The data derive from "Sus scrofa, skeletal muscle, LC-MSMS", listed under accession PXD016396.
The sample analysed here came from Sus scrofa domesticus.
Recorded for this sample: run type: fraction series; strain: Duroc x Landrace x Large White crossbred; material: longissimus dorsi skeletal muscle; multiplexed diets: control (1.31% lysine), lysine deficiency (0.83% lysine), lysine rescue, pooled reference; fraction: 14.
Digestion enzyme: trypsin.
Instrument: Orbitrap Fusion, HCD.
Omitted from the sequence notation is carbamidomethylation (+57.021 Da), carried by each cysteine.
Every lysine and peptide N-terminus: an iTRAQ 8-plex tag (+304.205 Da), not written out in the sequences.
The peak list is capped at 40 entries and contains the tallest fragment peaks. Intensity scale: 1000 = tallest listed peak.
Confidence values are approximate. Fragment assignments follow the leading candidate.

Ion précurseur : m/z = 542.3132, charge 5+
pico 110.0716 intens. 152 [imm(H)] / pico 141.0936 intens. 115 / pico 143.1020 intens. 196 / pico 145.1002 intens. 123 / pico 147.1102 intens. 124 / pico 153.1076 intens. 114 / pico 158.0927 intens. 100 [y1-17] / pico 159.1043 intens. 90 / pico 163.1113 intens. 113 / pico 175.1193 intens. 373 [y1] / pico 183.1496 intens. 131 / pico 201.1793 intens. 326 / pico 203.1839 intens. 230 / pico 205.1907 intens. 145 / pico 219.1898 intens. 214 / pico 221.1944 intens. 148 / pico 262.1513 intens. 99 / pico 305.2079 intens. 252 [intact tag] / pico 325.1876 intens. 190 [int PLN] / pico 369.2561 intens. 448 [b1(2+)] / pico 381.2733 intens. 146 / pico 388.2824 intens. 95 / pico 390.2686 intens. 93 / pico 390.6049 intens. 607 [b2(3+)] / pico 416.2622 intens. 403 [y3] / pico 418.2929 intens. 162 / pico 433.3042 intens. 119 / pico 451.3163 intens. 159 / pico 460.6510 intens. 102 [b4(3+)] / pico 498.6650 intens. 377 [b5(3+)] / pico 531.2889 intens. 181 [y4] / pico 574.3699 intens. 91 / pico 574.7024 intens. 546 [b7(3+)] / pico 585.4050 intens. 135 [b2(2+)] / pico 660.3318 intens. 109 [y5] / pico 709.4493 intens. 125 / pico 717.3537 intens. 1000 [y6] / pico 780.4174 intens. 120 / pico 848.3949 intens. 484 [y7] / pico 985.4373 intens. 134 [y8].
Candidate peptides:
  KKPLNIDHMGEDQLR at M+1 [95%]
Calculated monoisotopic mass: 2705.5415 Da
Explained intensity: 63%
Cleavages seen: 11 of 14
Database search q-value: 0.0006
From protein: Troponin T, slow skeletal muscle (TNNT1, Q75ZZ6)
Taxon: Sus scrofa
Precursor neutral mass: 2706.530 Da (M+1 peak)
Residues the ladder does not order: P3-L4, I6-D7, Q13-L14